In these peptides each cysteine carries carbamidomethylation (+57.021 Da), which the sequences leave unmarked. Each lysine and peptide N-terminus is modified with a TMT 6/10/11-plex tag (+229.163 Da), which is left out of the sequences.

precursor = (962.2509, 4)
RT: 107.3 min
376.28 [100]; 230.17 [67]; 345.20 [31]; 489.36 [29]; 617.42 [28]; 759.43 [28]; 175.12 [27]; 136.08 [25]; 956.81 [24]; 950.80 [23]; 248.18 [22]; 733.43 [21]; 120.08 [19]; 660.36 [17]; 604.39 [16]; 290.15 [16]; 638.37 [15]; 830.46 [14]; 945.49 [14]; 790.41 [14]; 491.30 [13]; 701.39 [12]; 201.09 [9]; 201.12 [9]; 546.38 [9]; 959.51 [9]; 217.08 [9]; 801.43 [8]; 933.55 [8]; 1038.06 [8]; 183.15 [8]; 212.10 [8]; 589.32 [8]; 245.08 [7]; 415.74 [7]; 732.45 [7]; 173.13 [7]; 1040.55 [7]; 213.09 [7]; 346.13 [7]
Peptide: MVEAVAETDEALLDKYFEDGDLSIEDIK
Confidence in the match: very likely
Chemical formula: C162[13C]12H276N33[15N]3O58S
Calculated monoisotopic mass: 3844.9789 Da
Error: -1.1 ppm
Explained intensity: 57%
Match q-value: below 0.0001
From protein: Elongation factor G (fusA, Q31PV4)
Position in protein: 214-241
Observed mass: 3844.974 Da
Order not fixed by the main ion series: M1-E3, T8-L22, S23-I24
Ion assignments:
120.08 Imm-F
136.08 Imm-Y
173.13 internal-LS-CO
201.09 internal-EA
201.12 internal-LS
217.08 internal-TD
230.17 intact tag
245.08 internal-DE
346.13 internal-ETD
376.28 y1
489.36 y2
589.32 b3
604.39 y3
660.36 b4
733.43 y4
759.43 b5
830.46 b6
933.55 y6
959.51 b7

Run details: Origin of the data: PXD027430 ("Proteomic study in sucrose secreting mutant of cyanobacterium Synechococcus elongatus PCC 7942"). Organism of origin: Synechococcus elongatus PCC 7942 = FACHB-805. Conditions of this sample: strain: PCC 7942. Peptides were produced with trypsin as the protease. Instrument for these spectra: Q Exactive HF.